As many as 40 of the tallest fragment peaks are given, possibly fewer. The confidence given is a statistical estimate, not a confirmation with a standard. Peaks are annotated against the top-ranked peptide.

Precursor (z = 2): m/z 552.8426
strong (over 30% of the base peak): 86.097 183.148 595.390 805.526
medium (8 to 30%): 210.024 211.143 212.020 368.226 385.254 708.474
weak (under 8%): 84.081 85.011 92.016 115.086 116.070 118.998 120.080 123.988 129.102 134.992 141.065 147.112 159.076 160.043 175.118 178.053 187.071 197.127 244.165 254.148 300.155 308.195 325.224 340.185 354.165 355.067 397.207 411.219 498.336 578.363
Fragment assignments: imm L/I at 86.097, a2 at 159.076, y1 at 175.118, int(LP-CO) at 183.148, b2 at 187.071, int(LP) at 211.143, b3 at 300.155, int(PLP) at 308.195, y3-NH3 at 368.226, y3 at 385.254, b4 at 397.207, y4 at 498.336, y5-NH3 at 578.363, y5 at 595.390, y6 at 708.474, y7 at 805.526
Best match: ADLPLPLPIR
Conf.: almost certain
Mods: none | Molecular formula: C52H89N13O13 | Precursor mass error: +0.3 ppm | Cleavage: one end was not made by the enzyme | Order not shown by the fragments: A1-D2, P8-I9

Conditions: The biological source of the sample is Homo sapiens. Sample details: material: eccrine sweat; clinical group: healthy. Enzyme used for proteolysis: trypsin. Which instrument? Q Exactive Plus. Multiply charged fragments may be listed at their singly charged m/z, since the data were charge-deconvoluted.